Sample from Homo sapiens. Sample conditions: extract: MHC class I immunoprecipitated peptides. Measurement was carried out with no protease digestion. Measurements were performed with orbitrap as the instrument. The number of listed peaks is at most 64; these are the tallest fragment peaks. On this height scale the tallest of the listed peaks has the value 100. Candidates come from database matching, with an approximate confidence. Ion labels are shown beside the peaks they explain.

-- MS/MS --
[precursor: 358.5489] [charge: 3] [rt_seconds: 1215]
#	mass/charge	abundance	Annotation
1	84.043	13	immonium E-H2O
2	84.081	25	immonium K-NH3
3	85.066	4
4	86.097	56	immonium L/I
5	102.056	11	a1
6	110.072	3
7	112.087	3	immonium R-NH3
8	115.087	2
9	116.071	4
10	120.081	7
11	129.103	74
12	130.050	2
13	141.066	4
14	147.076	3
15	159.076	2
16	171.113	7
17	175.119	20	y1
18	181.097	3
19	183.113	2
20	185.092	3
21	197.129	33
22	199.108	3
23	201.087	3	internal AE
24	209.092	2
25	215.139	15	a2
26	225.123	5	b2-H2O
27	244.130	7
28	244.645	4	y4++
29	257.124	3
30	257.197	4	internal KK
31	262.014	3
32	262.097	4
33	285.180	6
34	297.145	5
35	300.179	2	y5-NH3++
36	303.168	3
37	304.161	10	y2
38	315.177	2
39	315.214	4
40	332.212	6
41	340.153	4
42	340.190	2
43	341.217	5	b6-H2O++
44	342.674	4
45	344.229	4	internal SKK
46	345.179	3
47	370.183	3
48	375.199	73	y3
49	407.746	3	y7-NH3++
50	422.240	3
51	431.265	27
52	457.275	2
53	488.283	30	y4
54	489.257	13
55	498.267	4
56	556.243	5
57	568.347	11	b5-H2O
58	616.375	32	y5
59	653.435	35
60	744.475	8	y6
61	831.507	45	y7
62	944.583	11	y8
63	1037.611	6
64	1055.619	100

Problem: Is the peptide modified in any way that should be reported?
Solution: The answer is no.

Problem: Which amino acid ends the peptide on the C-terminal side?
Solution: Arginine (R).

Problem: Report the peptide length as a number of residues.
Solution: It has 9 residues.

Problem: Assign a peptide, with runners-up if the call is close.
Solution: ELSKKIAER
Certainty: 99%

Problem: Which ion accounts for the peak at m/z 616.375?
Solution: The peak at m/z 616.375 comes from y5, that is, the last 5 residues (KIAER), charge 1+.

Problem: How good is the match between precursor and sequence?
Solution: m/z calculated: 358.5486. Resulting error: +0.8 ppm.

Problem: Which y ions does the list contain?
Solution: y1, y2, y3, y4, y5, y6, y7 and y8.

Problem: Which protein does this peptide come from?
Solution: Phosphoribosyl pyrophosphate synthase-associated protein 2 (PRPSAP2, O60256), residues 33 to 41.